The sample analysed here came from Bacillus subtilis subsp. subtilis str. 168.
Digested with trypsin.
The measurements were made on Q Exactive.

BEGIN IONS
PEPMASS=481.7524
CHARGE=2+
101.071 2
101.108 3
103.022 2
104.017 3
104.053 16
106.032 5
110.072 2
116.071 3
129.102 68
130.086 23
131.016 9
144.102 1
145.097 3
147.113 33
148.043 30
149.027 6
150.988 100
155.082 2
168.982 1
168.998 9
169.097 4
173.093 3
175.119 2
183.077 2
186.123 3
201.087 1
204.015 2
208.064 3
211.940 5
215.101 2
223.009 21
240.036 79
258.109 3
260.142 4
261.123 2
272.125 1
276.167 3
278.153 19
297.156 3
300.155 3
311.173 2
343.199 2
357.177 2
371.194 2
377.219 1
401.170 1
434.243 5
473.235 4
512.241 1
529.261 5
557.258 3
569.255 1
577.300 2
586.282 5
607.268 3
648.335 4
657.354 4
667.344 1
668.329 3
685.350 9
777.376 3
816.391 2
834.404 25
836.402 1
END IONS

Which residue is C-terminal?
K = lysine.

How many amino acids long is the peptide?
The peptide is 9 residues long.

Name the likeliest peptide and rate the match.
KGEAE(+14.02)GVMK (highly likely, 90%)

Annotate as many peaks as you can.
a1 = 101.108, imm. M = 104.053, y1-H2O = 129.102, y1-NH3 = 130.086, y1 = 147.113, b2-NH3 = 169.097, b2 = 186.123, GEA internal = 258.109, y2-H2O = 260.142, y2-NH3 = 261.123, AE(+14.02)G internal = 272.125, y2 = 278.153, b3-H2O = 297.156, E(+14.02)GV internal = 300.155, AE(+14.02)GV internal = 371.194, y3 = 377.219, y4 = 434.243, precursor-NH3^2 = 473.235, b5 = 529.261, b6-NH3 = 569.255, y5 = 577.300, b6 = 586.282, y6 = 648.335, a7 = 657.354, b7-H2O = 667.344, b7-NH3 = 668.329, b7 = 685.350, y7 = 777.376, b8 = 816.391, y8 = 834.404

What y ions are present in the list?
y1, y2, y3, y4, y5, y6, y7 and y8.